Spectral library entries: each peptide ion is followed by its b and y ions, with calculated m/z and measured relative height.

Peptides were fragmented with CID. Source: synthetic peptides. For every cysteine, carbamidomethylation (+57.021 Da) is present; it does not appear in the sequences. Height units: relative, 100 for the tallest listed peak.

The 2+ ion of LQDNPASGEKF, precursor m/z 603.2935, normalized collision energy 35
<pre>
242.150	27% b2
294.181	23% y2
357.177	13% b3
368.187	1% y7++
423.224	2% y3
471.220	24% b4
480.245	18% y4
520.754	3% b10++
546.751	17% y10++
567.277	37% y5
568.273	8% b5
638.314	3% y6
639.310	15% b6
726.342	8% b7
735.367	42% y7
783.363	3% b8
849.410	24% y8
912.406	34% b9
964.437	100% y9
1040.501	5% b10
1092.496	3% y10
</pre>

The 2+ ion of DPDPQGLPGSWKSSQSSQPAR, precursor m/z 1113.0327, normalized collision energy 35
<pre>
723.331	3% b7
751.871	3% y14++
773.390	1% y7
836.924	3% y16++
860.422	2% y8
947.454	4% y9
949.479	100% y18++
1006.993	11% y19++
1025.977	1% b20++
1055.519	81% y20++
1075.549	3% y10
1261.628	1% y11
1502.735	25% y14
1615.819	1% y15
1672.840	2% y16
</pre>

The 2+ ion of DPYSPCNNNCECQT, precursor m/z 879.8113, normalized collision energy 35
<pre>
376.150	43% b3
408.155	17% y3
463.182	85% b4
537.197	6% y4
560.235	4% b5
697.228	15% y5
720.266	21% b6
811.271	64% y6
834.309	32% b7
925.314	17% y7
948.352	21% b8
1039.357	19% y8
1062.395	23% b9
1199.387	2% y9
1222.425	15% b10
1296.440	100% y10
1351.468	51% b11
1383.472	43% y11
1511.498	21% b12
</pre>

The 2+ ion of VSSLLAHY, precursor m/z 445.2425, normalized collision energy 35
<pre>
182.081	9% y1
187.108	32% b2
319.140	9% y2
352.192	6% y6++
354.706	4% b7++
387.224	9% b4
390.177	38% y3
500.308	17% b5
503.261	53% y4
571.345	4% b6
616.345	17% y5
703.377	100% y6
708.404	13% b7
790.409	21% y7
</pre>

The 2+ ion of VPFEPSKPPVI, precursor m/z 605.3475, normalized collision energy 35
<pre>
197.128	4% b2
277.189	5% y5++
328.223	1% y3
344.197	5% b3
369.231	17% y7++
425.276	25% y4
473.239	35% b4
490.266	6% b9++
507.287	2% y9++
539.800	24% b10++
553.371	3% y5
555.813	69% y10++
570.292	1% b5
640.403	4% y6
737.456	100% y7
785.419	7% b7
866.498	11% y8
1013.567	16% y9
1078.593	2% b10
</pre>

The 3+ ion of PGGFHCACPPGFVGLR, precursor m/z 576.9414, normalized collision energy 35
<pre>
175.119	2% y1
288.203	4% y2
328.634	3% b6++
345.224	4% y3
364.153	7% b7++
373.221	15% y7++
421.748	100% y8++
444.293	45% y4
492.694	11% b9++
496.230	6% b5
501.763	7% y9++
541.221	3% b10++
569.732	12% b11++
591.361	3% y5
617.297	7% y11++
643.266	9% b12++
648.383	9% y6
656.261	3% b6
685.826	2% y12++
692.800	4% b13++
721.311	3% b14++
727.298	8% b7
745.436	34% y7
777.853	4% b15++
787.871	2% y14++
816.382	5% y15++
842.488	31% y8
887.329	36% b8
1002.519	3% y9
</pre>

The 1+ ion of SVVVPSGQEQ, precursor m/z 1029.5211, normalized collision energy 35
<pre>
645.284	100% y6
744.352	26% y7
754.409	5% b8
843.421	7% y8
883.452	14% b9
</pre>

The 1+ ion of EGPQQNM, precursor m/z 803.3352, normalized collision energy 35
<pre>
392.160	9% y3
412.183	6% b4
540.241	25% b5
617.271	100% y5
654.284	13% b6
674.293	3% y6
</pre>

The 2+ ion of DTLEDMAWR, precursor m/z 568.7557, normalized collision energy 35
<pre>
175.119	8% y1
217.082	11% b2
330.166	9% b3
361.198	55% y2
432.235	43% y3
459.209	29% b4
460.718	65% y7++
511.242	4% y8++
563.276	18% y4
574.235	2% b5
678.303	91% y5
705.276	20% b6
776.313	37% b7
807.345	100% y6
920.429	51% y7
962.392	20% b8
</pre>